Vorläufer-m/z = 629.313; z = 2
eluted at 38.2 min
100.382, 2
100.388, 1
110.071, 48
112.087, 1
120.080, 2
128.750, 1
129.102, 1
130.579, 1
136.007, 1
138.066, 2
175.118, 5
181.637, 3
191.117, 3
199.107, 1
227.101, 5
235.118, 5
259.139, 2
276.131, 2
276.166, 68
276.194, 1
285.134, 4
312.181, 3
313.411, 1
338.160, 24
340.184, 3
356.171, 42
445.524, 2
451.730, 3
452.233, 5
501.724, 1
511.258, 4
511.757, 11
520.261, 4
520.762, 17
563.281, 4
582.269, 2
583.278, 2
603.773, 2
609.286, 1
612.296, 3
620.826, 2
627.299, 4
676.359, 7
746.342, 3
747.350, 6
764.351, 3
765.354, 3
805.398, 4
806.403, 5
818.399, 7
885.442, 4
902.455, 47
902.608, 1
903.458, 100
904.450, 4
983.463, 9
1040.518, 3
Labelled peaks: 110.071 [imm(H)], 112.087 [imm(R-17)], 120.080 [imm(F)], 175.118 [y1], 191.117 [a2], 199.107 [internal-PE-28], 227.101 [internal-PE], 235.118 [internal-HP], 259.139 [y2-17], 276.166 [y2], 285.134 [internal-FH], 338.160 [b3-18], 340.184 [internal-PEL], 356.171 [b3], 451.730 [y8^2+], 511.258 [y9-18^2+], 520.261 [y9^2+], 563.281 [y5], 582.269 [b5], 627.299 [internal-PELTAD], 676.359 [y6], 805.398 [y7], 902.455 [y8]
Putative peptide: AFHPELTADTR
Conf.: 99%
Next best: none
Chemical formula: C55H84N16O18; Matched intensity: 58%; Bond coverage: 7 of 10; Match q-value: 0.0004; Protein match: Probable pyridoxal 5'-phosphate synthase subunit PDX2 (PDX2, Q8LAD0); Species: Arabidopsis thaliana; Observed mass: 1256.611 Da

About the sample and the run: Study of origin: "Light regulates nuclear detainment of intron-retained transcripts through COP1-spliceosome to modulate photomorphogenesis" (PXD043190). Source species: Arabidopsis thaliana. Sample conditions: genotype: DCS2 overexpression (YFP tag); treatment: immunoprecipitation bait DCS2 (YFP tag). For digestion, trypsin was used. Data were collected with HCD fragmentation on Orbitrap Fusion.